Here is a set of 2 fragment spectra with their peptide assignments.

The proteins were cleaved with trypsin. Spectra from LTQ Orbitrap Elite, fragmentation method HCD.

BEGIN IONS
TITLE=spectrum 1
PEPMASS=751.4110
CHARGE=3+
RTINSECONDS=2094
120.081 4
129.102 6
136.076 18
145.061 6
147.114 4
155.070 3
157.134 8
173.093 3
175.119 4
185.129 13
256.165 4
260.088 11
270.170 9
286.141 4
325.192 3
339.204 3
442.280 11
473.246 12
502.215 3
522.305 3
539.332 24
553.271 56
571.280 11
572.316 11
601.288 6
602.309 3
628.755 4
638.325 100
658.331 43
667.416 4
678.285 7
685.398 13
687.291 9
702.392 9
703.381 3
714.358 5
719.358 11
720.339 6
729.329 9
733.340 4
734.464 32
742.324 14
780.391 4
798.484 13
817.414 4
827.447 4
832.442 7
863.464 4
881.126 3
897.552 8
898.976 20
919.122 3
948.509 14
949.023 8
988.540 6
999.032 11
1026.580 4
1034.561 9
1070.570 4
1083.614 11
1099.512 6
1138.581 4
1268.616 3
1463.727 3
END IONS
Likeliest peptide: LAATVAQRPDQIGVIGVETADK (fairly confident)
Modifications: none
Elemental formula: C97H166N28O33
Measured neutral mass: 2251.211 Da
Order taken from the database: L1-A2, Q7-I12, G13-V14, G16-D21
Peak labels: y17 2+ (898.976); y18 2+ (948.509); b2 (185.129); y11-H2O (1083.614); y7 (719.358); y19 2+ (999.032); y20 2+ (1034.561); b14-NH3 2+ (702.392); a2 (157.134); y8 (832.442); y1-H2O (129.102); y10 (988.540); b3 (256.165); y1 (147.114); y16 2+ (863.464); b4-H2O (339.204)

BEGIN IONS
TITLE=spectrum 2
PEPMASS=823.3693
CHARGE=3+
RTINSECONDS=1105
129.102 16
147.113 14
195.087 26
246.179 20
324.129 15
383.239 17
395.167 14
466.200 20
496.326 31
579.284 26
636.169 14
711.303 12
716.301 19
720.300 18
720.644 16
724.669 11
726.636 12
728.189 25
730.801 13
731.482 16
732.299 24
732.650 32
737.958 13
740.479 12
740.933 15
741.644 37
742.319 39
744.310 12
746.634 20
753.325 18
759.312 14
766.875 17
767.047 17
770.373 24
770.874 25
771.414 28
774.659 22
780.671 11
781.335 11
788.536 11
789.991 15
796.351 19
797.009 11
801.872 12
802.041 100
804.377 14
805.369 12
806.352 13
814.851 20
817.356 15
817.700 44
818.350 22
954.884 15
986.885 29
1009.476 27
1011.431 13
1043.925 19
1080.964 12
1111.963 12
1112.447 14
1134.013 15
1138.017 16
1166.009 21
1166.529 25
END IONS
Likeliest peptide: HGEAALKM(ox)EC(cam)C(cam)GVC(cam)HTDLHVK (confident)
Modifications: oxidation on M8, carbamidomethylation on C10, carbamidomethylation on C11 and carbamidomethylation on C14
Elemental formula: C100H162N32O33S4
Measured neutral mass: 2467.086 Da
Order taken from the database: K7-V13, C14-D17
Peak labels: parent-NH3 3+ (817.700); y4 (496.326); b17 2+ (986.885); y8 (1009.476); b2 (195.087); b6 (579.284); y20 2+ (1166.009); b5 (466.200); y2 (246.179); y3 (383.239); y1-H2O (129.102); b3 (324.129); parent-H2O 3+ (817.356); y20-CH4SO 2+ (1134.013); y1 (147.113); b4 (395.167); b19 2+ (1111.963)